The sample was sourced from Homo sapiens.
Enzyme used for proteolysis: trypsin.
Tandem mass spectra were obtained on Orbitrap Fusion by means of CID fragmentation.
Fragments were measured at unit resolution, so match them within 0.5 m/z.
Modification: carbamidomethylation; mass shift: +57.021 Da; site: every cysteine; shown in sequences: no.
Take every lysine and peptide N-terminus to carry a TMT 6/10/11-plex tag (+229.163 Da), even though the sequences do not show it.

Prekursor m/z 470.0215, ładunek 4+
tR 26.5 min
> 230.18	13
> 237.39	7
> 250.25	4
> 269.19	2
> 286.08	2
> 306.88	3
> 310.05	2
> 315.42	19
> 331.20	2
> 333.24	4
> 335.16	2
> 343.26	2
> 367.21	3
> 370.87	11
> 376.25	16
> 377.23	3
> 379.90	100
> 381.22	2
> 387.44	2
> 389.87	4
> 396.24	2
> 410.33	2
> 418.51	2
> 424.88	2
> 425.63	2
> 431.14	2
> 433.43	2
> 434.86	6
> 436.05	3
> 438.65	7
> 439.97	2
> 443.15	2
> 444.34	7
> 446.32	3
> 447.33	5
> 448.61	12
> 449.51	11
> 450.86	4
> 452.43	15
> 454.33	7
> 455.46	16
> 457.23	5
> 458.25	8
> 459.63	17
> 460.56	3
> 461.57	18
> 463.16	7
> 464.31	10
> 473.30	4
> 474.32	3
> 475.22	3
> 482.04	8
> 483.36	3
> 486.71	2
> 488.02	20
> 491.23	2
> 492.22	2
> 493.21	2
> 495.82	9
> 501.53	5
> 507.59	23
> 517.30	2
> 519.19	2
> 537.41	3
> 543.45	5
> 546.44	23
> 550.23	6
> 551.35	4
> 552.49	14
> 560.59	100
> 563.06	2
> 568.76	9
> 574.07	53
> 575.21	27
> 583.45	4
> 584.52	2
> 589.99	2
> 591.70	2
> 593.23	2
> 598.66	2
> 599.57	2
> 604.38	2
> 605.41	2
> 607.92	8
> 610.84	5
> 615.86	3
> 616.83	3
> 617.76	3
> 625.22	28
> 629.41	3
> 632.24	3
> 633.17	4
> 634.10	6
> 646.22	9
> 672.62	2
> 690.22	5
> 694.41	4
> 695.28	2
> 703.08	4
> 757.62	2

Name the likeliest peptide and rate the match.
IRFQESEERPK [99%]

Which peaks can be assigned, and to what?
* 315.42 = y3++ or a1
* 343.26 = b1
* 376.25 = y1
* 377.23 = y1 iso1
* 379.90 = y4++
* 452.43 = b5++
* 473.30 = y2
* 488.02 = y6++
* 495.82 = b6++
* 552.49 = y7++
* 560.59 = b7++
* 625.22 = b8++

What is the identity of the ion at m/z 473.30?
m/z 473.30 is due to y2, that is, the last 2 residues (PK), charge 1+.

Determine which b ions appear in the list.
b1, b5, b6, b7 and b8.

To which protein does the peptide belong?
Heat shock 70 kDa protein 4 (HSPA4, P34932), residues 687 to 697.

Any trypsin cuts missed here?
The peptide has 1, after R2.